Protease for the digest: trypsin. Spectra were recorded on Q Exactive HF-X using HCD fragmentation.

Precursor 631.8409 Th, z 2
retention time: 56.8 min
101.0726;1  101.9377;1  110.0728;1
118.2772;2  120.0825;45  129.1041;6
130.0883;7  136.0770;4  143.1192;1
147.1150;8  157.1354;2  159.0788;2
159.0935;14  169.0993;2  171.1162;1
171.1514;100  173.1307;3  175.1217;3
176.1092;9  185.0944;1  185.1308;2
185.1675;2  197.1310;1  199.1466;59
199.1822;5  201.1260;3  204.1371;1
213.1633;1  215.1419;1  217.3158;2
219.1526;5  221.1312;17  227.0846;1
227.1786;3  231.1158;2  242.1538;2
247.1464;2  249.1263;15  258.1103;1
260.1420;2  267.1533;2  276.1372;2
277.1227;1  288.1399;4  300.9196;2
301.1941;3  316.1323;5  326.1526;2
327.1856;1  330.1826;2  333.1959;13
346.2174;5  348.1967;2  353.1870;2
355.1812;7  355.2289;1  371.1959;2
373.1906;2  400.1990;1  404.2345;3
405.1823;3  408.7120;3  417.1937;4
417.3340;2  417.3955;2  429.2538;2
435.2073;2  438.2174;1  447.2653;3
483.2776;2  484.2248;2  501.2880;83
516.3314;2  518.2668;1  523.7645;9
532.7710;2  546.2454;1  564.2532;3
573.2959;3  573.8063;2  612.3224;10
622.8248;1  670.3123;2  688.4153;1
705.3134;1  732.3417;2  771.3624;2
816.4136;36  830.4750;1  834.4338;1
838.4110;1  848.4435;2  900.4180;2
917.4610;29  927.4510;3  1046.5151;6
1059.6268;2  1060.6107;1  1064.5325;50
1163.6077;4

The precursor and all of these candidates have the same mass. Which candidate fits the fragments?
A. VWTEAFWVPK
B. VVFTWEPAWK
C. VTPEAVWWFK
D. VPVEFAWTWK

Choice B (VVFTWEPAWK). Totals of matched b and y ions: 2 for A, 13 for B, 3 for C and 5 for D.

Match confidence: 99%
Assigned peaks:
120.0825 → Imm-F
129.1041 → y1-H2O
130.0883 → y1-NH3
147.1150 → y1
159.0935 → Imm-W
169.0993 → PA internal
171.1514 → a2
199.1466 → b2
219.1526 → VF-CO internal
221.1312 → FT-CO internal
231.1158 → FT-H2O internal
247.1464 → VF internal
249.1263 → FT internal
260.1420 → TW-CO internal
288.1399 → TW internal
316.1323 → WE internal
330.1826 → VFT-H2O internal
333.1959 → y2
346.2174 → b3
348.1967 → VFT internal
355.1812 → PAW internal
400.1990 → y6-NH3^2+
404.2345 → y3
408.7120 → y6^2+
429.2538 → b4-H2O
435.2073 → FTW internal
447.2653 → b4
483.2776 → y4-H2O
484.2248 → WEPA internal
501.2880 → y4
523.7645 → y8-H2O^2+
532.7710 → y8^2+
564.2532 → FTWE internal
573.2959 → y9-H2O^2+
612.3224 → y5-H2O
816.4136 → y6
917.4610 → y7
1046.5151 → y8-H2O
1064.5325 → y8
1163.6077 → y9